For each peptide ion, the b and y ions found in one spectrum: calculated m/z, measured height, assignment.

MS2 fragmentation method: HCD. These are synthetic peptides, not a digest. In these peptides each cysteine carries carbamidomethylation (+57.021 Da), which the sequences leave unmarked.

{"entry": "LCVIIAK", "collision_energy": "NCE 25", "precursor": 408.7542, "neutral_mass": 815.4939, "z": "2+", "data": [[147.113,11,"y1"],[218.150,24,"y2"],[274.122,50,"b2"],[331.234,23,"y3"],[352.212,13,"y6++"],[373.190,23,"b3"],[444.318,28,"y4"],[486.274,11,"b4"],[543.386,100,"y5"],[599.359,1,"b5"],[703.417,78,"y6"]]}

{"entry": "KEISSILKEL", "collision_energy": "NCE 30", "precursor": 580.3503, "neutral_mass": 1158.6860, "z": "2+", "data": [[132.102,9,"y1"],[258.145,13,"b2"],[261.145,13,"y2"],[371.229,30,"b3"],[389.239,48,"y3"],[458.261,9,"b4"],[502.324,22,"y4"],[514.803,100,"b9++"],[545.293,9,"b5"],[615.408,4,"y5"],[658.377,57,"b6"],[702.440,9,"y6"],[771.461,100,"b7"],[789.472,26,"y7"],[899.556,35,"b8"],[902.556,30,"y8"],[1031.598,26,"y9"]]}

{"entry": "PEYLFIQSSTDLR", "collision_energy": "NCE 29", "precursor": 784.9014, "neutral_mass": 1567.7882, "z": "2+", "data": [[175.119,7,"y1"],[227.103,86,"b2"],[288.203,55,"y2"],[390.166,100,"b3"],[403.230,3,"y3"],[503.250,38,"b4"],[533.780,1,"y9++"],[591.310,12,"y5"],[650.318,36,"b5"],[671.854,2,"y11++"],[678.342,37,"y6"],[763.403,14,"b6"],[806.400,65,"y7"],[891.461,5,"b7"],[919.484,65,"y8"],[978.493,1,"b8"],[1066.553,76,"y9"],[1179.637,26,"y10"],[1281.600,4,"b11"],[1342.700,27,"y11"],[1471.743,6,"y12"]]}

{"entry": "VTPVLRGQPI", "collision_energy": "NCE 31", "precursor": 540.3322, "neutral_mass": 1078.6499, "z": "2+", "data": [[201.123,17,"b2"],[229.155,36,"y2"],[440.274,100,"y8++"],[490.798,4,"y9++"],[570.336,3,"y5"],[683.420,16,"y6"],[782.488,7,"y7"],[851.510,9,"b8"],[879.541,51,"y8"]]}

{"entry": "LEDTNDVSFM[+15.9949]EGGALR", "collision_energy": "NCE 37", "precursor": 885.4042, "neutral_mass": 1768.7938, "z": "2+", "data": [[175.119,63,"y1"],[243.134,69,"b2"],[288.203,17,"y2"],[358.161,43,"b3"],[359.240,11,"y3"],[416.262,17,"y4"],[459.209,9,"b4"],[473.283,100,"y5"],[573.251,3,"b5"],[602.326,54,"y6"],[688.278,11,"b6"],[749.361,26,"y7"],[896.429,23,"y8"],[983.461,83,"y9"],[1082.530,23,"y10"],[1197.557,14,"y11"],[1311.600,11,"y12"],[1412.647,3,"y13"],[1527.674,3,"y14"]]}

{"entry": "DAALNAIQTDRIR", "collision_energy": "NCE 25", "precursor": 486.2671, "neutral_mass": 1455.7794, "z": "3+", "data": [[175.119,1,"y1"],[187.071,29,"b2"],[258.108,20,"b3"],[371.193,2,"b4"],[394.722,2,"y6++"],[444.304,3,"y3"],[451.264,9,"y7++"],[486.783,20,"y8++"],[543.804,75,"y9++"],[600.346,70,"y10++"],[635.865,100,"y11++"],[671.383,2,"y12++"]]}

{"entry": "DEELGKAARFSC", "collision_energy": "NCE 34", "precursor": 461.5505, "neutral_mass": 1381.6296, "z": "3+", "data": [[179.048,100,"y1"],[245.077,83,"b2"],[266.081,20,"y2"],[356.166,2,"y6++"],[374.119,20,"b3"],[413.149,5,"y3"],[420.213,29,"y7++"],[448.724,75,"y8++"],[485.751,3,"b9++"],[505.266,57,"y9++"],[559.285,2,"b10++"],[569.250,16,"y4"],[569.787,41,"y10++"],[602.801,2,"b11++"],[634.309,8,"y11++"],[640.287,44,"y5"],[711.324,92,"y6"],[839.419,6,"y7"],[896.441,30,"y8"],[1009.525,1,"y9"]]}

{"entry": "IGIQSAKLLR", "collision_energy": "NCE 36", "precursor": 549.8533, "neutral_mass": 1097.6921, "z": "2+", "data": [[171.113,19,"b2"],[175.119,21,"y1"],[284.197,5,"b3"],[288.203,8,"y2"],[344.229,4,"y6++"],[401.287,13,"y3"],[408.259,16,"y7++"],[412.255,3,"b4"],[464.801,13,"y8++"],[493.311,39,"y9++"],[529.382,17,"y4"],[600.419,26,"y5"],[687.451,100,"y6"],[811.504,3,"b8"],[815.510,86,"y7"],[928.594,10,"y8"],[985.615,30,"y9"]]}

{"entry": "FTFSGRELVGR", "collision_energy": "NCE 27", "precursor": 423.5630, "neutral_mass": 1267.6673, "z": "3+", "data": [[175.119,1,"y1"],[249.123,7,"b2"],[331.209,1,"y3"],[393.733,4,"y7++"],[437.249,19,"y8++"],[510.783,100,"y9++"],[561.307,57,"y10++"],[573.336,1,"y5"]]}

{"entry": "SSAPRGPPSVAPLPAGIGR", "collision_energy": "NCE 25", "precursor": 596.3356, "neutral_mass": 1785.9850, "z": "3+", "data": [[285.672,30,"y6++"],[342.214,2,"y7++"],[390.740,29,"y8++"],[402.246,2,"y4"],[419.214,4,"b9++"],[426.259,14,"y9++"],[468.749,13,"b10++"],[473.283,2,"y5"],[504.267,23,"b11++"],[552.793,18,"b12++"],[570.336,83,"y6"],[609.336,7,"b13++"],[653.337,1,"b7"],[683.420,4,"y7"],[771.449,5,"y16++"],[780.473,100,"y8"],[806.968,2,"y17++"],[837.421,14,"b9"],[851.510,10,"y9"],[936.490,22,"b10"],[1007.527,50,"b11"],[1217.664,8,"b13"]]}